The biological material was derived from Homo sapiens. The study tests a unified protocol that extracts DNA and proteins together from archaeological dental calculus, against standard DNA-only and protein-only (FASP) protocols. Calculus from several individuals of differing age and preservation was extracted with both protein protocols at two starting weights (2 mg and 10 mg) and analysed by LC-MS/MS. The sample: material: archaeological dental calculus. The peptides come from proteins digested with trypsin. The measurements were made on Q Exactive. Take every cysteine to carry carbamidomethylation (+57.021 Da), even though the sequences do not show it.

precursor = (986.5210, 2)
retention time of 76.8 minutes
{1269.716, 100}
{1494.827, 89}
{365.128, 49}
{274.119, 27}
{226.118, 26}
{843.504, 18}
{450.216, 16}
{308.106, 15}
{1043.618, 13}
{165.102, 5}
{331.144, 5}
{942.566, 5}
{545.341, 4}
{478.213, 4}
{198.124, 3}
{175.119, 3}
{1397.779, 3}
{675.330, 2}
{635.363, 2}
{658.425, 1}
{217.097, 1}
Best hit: FCGLPQPETVGQLGTVLR - 99%
Modifications: only the fixed ones; Formula: C87H142N24O26S; Monoisotopic mass: 1971.0248 Da; Error: +1.4 ppm; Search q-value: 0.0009; Protein's organism: Homo sapiens; Neutral mass: 1971.027 Da
What each peak is: 175.119: y1, 198.124: int(PQ-28), 226.118: int(PQ), 308.106: b2, 331.144: int(CGL), 365.128: b3, 450.216: a4, 478.213: b4, 545.341: y5, 635.363: y12^2+, 658.425: y6, 843.504: y8, 942.566: y9, 1043.618: y10, 1269.716: y12, 1397.779: y13, 1494.827: y14